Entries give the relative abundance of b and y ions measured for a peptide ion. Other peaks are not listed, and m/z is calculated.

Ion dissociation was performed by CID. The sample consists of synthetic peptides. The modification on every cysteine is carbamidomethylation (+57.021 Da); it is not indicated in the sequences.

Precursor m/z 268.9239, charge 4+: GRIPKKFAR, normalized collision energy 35
175.119	23	y1
197.116	83	y3^2
212.637	1	b4^2
214.130	78	b2
227.490	4	b6^3
246.156	100	y2
249.494	49	y6^3
261.163	29	y4^2
276.684	14	b5^2
287.189	2	y7^3
300.192	8	b8^3
325.211	25	y5^2
327.214	41	b3
339.222	3	y8^3
340.732	33	b6^2
373.737	72	y6^2
393.224	21	y3
424.267	1	b4
521.319	3	y4
552.362	5	b5

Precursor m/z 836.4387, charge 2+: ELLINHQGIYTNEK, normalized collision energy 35
243.134	4	b2
276.155	4	y2
356.218	11	b3
390.198	12	y3
412.711	2	y7^2
453.246	2	b8^2
469.302	7	b4
491.246	29	y4
509.788	2	b9^2
545.270	12	y9^2
583.345	4	b5
591.319	1	b10^2
602.291	22	y10^2
641.843	4	b11^2
654.309	56	y5
658.833	45	y11^2
698.865	7	b12^2
715.375	53	y12^2
720.404	26	b6
763.386	13	b13^2
767.393	9	y6
771.917	49	y13^2
824.415	54	y7
848.462	16	b7
905.484	9	b8
952.473	42	y8
1018.568	45	b9
1089.532	62	y9
1181.631	27	b10
1203.575	100	y10
1282.679	8	b11
1316.659	20	y11
1396.722	7	b12
1429.743	6	y12
1525.765	13	b13

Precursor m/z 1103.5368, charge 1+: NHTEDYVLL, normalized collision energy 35
482.199	3	b4
597.226	8	b5
760.290	30	b6
852.435	1	y7
859.358	100	b7
972.442	90	b8
989.494	3	y8

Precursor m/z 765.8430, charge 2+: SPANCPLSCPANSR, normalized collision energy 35
256.129	3	b3
262.151	3	y2
370.172	9	b4
376.194	4	y3
447.231	1	y4
501.245	4	y9^2
530.203	18	b5
544.284	51	y5
581.261	9	y10^2
627.255	1	b6
638.282	5	y11^2
673.801	5	y12^2
704.314	30	y6
722.327	11	y13^2
740.340	8	b7
791.346	33	y7
827.372	5	b8
904.431	6	y8
987.402	10	b9
1001.483	100	y9
1155.492	2	b11
1161.514	23	y10
1269.535	2	b12
1275.557	9	y11
1346.594	4	y12
1356.567	1	b13

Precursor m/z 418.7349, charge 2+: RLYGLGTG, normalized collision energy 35
177.087	4	y2
234.108	15	y3
270.192	4	b2
302.184	1	b5^2
347.193	2	y4
381.219	100	b7^2
404.214	4	y5
433.256	4	b3
490.277	2	b4
567.277	5	y6
603.361	35	b5
660.383	12	b6

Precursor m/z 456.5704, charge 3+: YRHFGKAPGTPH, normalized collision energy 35
156.077	15	y1
229.119	2	b3^2
253.130	19	y2
254.629	43	y5^2
290.148	8	y6^2
302.653	2	b4^2
320.172	7	b2
331.164	2	b5^2
354.177	5	y3
382.706	2	y8^2
395.211	62	b6^2
411.199	8	y4
430.730	100	b7^2
479.256	5	b8^2
508.251	68	y5
524.770	5	y10^2
558.291	22	b10^2
579.289	21	y6
604.299	12	b4
606.817	32	b11^2
661.320	8	b5
789.415	10	b6
860.453	12	b7

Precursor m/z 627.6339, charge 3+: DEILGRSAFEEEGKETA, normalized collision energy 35
191.103	1	y2
245.077	15	b2
317.656	2	y6^2
320.145	1	y3
358.161	19	b3
382.177	2	y7^2
386.203	2	b7^2
421.722	6	b8^2
446.698	2	y8^2
448.240	3	y4
471.245	10	b4
495.256	9	b9^2
505.262	21	y5
520.233	11	y9^2
528.266	6	b5
555.751	1	y10^2
559.777	12	b10^2
599.267	10	y11^2
634.304	5	y6
677.318	2	y12^2
684.367	5	b6
688.820	37	b12^2
705.828	41	y13^2
717.331	7	b13^2
762.370	55	y14^2
763.347	19	y7
771.400	3	b7
781.378	12	b14^2
818.912	43	y15^2
842.437	10	b8
845.900	57	b15^2
883.434	3	y16^2
892.389	5	y8
896.423	100	b16^2
989.505	6	b9
1039.458	3	y9
1118.548	4	b10
1247.590	1	b11

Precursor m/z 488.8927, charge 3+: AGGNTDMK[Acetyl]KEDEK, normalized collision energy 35
186.087	2	b3
276.155	16	y2
300.130	2	b4
324.664	2	y5^2
409.716	1	y6^2
475.237	12	y7^2
516.205	3	b6
532.750	11	y8^2
583.274	11	y9^2
595.261	42	b11^2
640.295	16	y10^2
648.320	1	y5
659.783	13	b12^2
668.806	73	y11^2
697.317	100	y12^2
817.351	1	b8